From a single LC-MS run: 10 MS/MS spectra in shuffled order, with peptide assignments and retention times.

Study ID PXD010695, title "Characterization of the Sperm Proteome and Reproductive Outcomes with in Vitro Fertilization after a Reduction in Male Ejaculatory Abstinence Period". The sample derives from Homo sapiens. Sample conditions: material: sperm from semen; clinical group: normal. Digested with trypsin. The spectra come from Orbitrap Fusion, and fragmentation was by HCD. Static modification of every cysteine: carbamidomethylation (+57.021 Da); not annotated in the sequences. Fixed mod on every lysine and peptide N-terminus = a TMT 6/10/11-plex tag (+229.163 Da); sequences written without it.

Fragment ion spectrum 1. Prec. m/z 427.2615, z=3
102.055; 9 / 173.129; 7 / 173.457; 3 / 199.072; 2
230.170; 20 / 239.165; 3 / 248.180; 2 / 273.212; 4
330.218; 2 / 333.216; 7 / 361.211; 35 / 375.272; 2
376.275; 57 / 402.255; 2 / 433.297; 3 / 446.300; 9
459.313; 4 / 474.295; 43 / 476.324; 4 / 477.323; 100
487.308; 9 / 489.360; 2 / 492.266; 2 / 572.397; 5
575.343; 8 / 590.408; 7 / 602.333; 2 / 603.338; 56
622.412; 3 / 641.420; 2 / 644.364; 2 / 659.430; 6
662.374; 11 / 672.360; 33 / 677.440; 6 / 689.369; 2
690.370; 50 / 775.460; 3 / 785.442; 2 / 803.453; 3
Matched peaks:
immonium E	102.055
cleaved tag	230.170
y2^2+	239.165
y4-18^2+	330.218
a1	333.216
b1	361.211
y1	376.275
a2	446.300
y2-18	459.313
b2	474.295
y2	477.323
y3-18	572.397
a3	575.343
y3	590.408
b3	603.338
y4-18	659.430
a4	662.374
b4-18	672.360
y4	677.440
b4	690.370
a5	775.460
b5-18	785.442
b5	803.453
Shortlist:
* MIESLTK (99%)
RT (min): 24.2

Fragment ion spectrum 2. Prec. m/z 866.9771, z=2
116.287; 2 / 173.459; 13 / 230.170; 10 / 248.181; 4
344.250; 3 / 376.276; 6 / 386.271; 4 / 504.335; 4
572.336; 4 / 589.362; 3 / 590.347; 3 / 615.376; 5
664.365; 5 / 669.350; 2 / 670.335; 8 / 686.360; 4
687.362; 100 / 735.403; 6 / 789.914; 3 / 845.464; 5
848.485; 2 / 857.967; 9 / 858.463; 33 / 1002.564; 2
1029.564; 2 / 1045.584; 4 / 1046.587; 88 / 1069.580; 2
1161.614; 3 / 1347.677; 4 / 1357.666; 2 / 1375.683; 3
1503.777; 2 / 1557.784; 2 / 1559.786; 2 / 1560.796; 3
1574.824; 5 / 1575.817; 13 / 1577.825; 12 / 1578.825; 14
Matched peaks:
cleaved tag	230.170
y1	376.276
b1	386.271
y2	504.335
b3	572.336
y3	664.365
b4-18	669.350
b4-17	670.335
b4	687.362
y4	735.403
y5	848.485
p-18^2+	857.967
p-17^2+	858.463
y7-17	1029.564
y7	1046.587
b8	1069.580
y8	1161.614
y10	1347.677
b10	1357.666
Shortlist:
* RGEDPTIACQK (99%)
RT (min): 13.8

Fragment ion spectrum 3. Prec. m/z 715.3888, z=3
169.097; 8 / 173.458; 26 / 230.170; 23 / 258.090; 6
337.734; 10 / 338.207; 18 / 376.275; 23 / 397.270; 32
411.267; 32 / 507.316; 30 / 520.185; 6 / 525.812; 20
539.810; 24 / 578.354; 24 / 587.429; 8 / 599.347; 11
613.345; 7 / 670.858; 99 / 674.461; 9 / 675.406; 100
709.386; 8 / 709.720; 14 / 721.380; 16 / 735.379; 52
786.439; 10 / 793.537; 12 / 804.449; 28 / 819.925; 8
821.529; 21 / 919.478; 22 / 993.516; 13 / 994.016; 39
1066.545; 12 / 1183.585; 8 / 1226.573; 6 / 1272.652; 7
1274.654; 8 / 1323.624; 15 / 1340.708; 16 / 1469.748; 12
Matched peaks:
int PA	169.097
cleaved tag	230.170
int PC	258.090
b2^2+	337.734
y4^2+	338.207
y1	376.275
b3^2+	411.267
y2	507.316
int PCFD	520.185
b5^2+	539.810
y3	578.354
b1	587.429
b6^2+	613.345
b7^2+	670.858
b2	674.461
y4	675.406
p-18^3+	709.386
p-17^3+	709.720
b8^2+	735.379
y5-18	786.439
a3	793.537
y5	804.449
b3	821.529
y6	919.478
y7	1066.545
y8	1226.573
y9	1323.624
b7	1340.708
b8	1469.748
Shortlist:
* KSFPCFDEPAMK (99%)
RT (min): 24.9

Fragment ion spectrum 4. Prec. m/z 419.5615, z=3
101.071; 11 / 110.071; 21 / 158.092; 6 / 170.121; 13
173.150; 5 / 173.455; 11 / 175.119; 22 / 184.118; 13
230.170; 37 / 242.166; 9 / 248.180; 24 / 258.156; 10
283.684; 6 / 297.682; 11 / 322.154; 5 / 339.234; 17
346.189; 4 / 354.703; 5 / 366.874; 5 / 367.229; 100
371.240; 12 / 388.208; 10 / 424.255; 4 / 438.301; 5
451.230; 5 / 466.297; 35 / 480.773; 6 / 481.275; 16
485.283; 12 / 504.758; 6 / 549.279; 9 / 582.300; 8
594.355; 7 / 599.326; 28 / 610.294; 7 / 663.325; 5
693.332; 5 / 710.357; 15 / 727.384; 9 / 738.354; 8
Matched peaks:
immonium Q	101.071
immonium H	110.071
y1-17	158.092
y1	175.119
b1^2+	184.118
cleaved tag	230.170
y2-64	258.156
b3^2+	297.682
y2	322.154
a1	339.234
b4-17^2+	346.189
b4^2+	354.703
b1	367.229
y3-64	371.240
a2	438.301
b2	466.297
y4-64	485.283
y4	549.279
b3	594.355
y5-64	599.326
y5	663.325
y6-64	727.384
Shortlist:
* HVQNNLM(ox)R (99%)
RT (min): 9.2

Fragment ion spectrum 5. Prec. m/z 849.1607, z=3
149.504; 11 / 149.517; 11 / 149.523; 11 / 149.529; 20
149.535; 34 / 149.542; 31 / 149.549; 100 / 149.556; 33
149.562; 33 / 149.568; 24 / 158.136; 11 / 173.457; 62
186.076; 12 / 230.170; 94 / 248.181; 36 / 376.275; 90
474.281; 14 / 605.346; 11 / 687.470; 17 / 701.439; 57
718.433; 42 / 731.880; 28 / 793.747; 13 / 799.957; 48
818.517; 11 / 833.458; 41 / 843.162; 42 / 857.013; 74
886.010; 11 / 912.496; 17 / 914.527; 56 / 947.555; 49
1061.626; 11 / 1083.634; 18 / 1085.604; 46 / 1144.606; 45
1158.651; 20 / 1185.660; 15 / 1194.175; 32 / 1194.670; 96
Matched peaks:
cleaved tag	230.170
y1	376.275
b5^2+	474.281
y3	605.346
b7^2+	701.439
y4	718.433
y10^2+	799.957
b4	818.517
y5	833.458
p-18^3+	843.162
b10^2+	857.013
b11^2+	914.527
b5	947.555
b14^2+	1085.604
y8	1144.606
Shortlist:
* SGKSEPKPVDDINDK (99%)
RT (min): 16.5

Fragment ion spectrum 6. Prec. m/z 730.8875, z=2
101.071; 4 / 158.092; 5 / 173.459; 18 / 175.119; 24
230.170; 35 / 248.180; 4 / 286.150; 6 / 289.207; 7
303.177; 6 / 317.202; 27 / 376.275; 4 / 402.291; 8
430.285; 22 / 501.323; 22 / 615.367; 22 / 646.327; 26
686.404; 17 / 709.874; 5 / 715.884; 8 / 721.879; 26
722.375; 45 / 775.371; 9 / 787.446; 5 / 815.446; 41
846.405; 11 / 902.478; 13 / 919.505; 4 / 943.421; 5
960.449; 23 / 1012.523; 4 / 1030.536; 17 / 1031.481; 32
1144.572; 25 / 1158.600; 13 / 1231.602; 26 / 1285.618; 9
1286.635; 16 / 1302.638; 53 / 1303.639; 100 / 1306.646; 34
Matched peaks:
immonium Q	101.071
y1-17	158.092
y1	175.119
cleaved tag	230.170
y2-17	286.150
a1	289.207
y2	303.177
b1	317.202
a2	402.291
b2	430.285
b3	501.323
b4	615.367
y5	646.327
b5	686.404
p-18^2+	721.879
p-17^2+	722.375
y6	775.371
a6	787.446
b6	815.446
y7	846.405
b7	902.478
y8-17	943.421
y8	960.449
b8-18	1012.523
b8	1030.536
y9	1031.481
y10	1144.572
b9	1158.600
Shortlist:
* SLANAESQQQR (99%)
RT (min): 12.3

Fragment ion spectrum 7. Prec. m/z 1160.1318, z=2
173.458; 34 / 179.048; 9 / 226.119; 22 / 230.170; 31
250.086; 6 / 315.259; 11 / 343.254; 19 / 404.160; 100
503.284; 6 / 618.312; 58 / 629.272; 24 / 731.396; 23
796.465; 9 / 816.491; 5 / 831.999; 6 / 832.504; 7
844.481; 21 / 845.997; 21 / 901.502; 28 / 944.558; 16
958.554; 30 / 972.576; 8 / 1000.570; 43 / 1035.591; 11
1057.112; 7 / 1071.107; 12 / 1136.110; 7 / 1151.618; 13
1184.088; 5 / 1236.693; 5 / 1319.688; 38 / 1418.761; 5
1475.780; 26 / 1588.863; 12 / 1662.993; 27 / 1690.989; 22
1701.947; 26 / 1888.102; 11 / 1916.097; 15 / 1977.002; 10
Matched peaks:
y1	179.048
int PQ	226.119
cleaved tag	230.170
y2	250.086
a1	315.259
b1	343.254
y4	404.160
b2	503.284
b3	618.312
y6	629.272
b4	731.396
b12^2+	796.465
a5	816.491
b5	844.481
b13^2+	845.997
b6	901.502
b15^2+	958.554
a7	972.576
b7	1000.570
b17^2+	1035.591
b18^2+	1071.107
p-17^2+	1151.618
b9-17	1236.693
y12	1319.688
y13	1418.761
y14	1475.780
y15	1588.863
a13	1662.993
b13	1690.989
y16	1701.947
a15	1888.102
b15	1916.097
y18	1977.002
Shortlist:
* LCDLLGVPRPQLVPQPGAC (99%)
RT (min): 33.0

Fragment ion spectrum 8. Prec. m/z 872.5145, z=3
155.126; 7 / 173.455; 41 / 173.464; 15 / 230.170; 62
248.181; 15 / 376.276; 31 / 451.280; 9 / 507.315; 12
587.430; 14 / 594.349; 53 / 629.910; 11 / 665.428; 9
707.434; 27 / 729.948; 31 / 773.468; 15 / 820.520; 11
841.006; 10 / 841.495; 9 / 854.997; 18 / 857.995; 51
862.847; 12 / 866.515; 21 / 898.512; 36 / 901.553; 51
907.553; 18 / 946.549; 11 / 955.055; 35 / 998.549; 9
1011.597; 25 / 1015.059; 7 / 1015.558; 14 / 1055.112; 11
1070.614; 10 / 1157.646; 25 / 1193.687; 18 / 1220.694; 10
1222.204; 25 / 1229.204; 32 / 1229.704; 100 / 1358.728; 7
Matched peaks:
cleaved tag	230.170
y1	376.276
b4^2+	451.280
y2	507.315
b1	587.430
y3	594.349
b5^2+	629.910
b6^2+	665.428
y4	707.434
b7^2+	729.948
b8^2+	773.468
y5	820.520
b9^2+	854.997
y11^2+	857.995
p-18^3+	866.515
b10^2+	898.512
b4	901.553
y6	907.553
b11-17^2+	946.549
b11^2+	955.055
b12^2+	1011.597
y14^2+	1015.059
y14^2+ M+1	1015.558
b13^2+	1055.112
y7	1070.614
y8	1157.646
Shortlist:
* KAQDKAESYSLISMK (99%)
RT (min): 22.8

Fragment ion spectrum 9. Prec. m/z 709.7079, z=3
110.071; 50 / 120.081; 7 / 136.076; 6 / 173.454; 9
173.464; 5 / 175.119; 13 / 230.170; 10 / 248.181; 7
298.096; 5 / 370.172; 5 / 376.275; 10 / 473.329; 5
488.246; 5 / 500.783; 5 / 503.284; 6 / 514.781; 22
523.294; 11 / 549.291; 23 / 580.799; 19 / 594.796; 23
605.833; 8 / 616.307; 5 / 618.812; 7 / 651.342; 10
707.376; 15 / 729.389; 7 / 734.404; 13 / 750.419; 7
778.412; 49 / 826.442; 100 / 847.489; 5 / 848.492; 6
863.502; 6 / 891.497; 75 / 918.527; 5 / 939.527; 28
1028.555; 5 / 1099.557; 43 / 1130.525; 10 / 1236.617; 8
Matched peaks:
immonium H	110.071
immonium F	120.081
y1	175.119
cleaved tag	230.170
int HC	298.096
y3-17	370.172
y4	488.246
b2	503.284
b7^2+	514.781
b8^2+	594.796
y5	616.307
y10^2+	618.812
b9^2+	651.342
b4	707.376
y6	729.389
a5	750.419
b5	778.412
y7	826.442
a6	863.502
b6	891.497
y8	939.527
b7	1028.555
y9	1099.557
y10	1236.617
Shortlist:
* CIFGALHCLPLQTPDR (99%)
RT (min): 29.8

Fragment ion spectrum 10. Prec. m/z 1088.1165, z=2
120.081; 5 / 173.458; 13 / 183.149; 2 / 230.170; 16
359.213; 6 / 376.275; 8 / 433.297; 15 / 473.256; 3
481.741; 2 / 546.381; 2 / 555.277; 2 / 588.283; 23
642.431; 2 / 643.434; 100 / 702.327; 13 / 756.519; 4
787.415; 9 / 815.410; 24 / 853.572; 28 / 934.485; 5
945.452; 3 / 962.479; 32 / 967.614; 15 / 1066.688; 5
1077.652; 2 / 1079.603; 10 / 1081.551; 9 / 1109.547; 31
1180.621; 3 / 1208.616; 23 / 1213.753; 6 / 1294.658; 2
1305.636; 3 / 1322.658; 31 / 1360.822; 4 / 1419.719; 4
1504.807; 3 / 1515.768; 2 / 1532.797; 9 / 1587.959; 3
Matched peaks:
immonium F	120.081
cleaved tag	230.170
b1	359.213
y1	376.275
y2	433.297
b2	473.256
y3	546.381
b3	588.283
y4	643.434
b4	702.327
y5	756.519
a5	787.415
b5	815.410
y6	853.572
a6	934.485
b6-17	945.452
b6	962.479
y7	967.614
y8	1066.688
p-17^2+	1079.603
a7	1081.551
b7	1109.547
a8	1180.621
b8	1208.616
y9	1213.753
a9	1294.658
b9-17	1305.636
b9	1322.658
y10	1360.822
b10	1419.719
a11	1504.807
b11-17	1515.768
b11	1532.797
y12	1587.959
Shortlist:
* ENDNLFFVNPIPLGK (99%)
RT (min): 34.0